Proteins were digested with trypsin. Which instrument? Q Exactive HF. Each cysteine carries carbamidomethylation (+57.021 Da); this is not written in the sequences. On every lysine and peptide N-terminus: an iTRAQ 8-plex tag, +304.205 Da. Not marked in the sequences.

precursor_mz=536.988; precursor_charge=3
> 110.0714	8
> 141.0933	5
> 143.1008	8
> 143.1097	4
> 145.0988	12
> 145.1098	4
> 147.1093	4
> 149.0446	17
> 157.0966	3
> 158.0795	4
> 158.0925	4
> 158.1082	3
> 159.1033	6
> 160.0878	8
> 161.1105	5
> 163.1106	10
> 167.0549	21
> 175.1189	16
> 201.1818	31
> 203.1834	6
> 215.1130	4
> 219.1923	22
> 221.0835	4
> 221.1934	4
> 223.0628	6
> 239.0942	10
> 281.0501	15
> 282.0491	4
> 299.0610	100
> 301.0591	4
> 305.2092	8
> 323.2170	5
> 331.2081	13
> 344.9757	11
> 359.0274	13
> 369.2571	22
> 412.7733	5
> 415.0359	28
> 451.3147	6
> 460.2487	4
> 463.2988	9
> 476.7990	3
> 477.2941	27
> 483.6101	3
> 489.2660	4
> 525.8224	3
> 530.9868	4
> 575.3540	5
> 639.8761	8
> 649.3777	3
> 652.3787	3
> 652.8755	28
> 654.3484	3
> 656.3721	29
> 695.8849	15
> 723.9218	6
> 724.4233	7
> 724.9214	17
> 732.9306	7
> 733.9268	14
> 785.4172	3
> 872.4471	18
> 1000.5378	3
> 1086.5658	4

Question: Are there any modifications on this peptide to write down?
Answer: Nope.

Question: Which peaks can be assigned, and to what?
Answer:
656.3721 → y6
477.2941 → b3²⁺
369.2571 → b1²⁺
872.4471 → y8
175.1189 → y1
331.2081 → y3
639.8761 → b6²⁺
305.2092 → intact tag
412.7733 → b2²⁺
575.3540 → b5²⁺
158.0925 → y1-NH3
460.2487 → y4
215.1130 → y2-NH3
530.9868 → precursor-H2O³⁺
525.8224 → b4²⁺
785.4172 → y7

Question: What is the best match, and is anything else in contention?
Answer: KSEPVEVGR
Match probability: 99%

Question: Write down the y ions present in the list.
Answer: y1, y3, y4, y6, y7 and y8.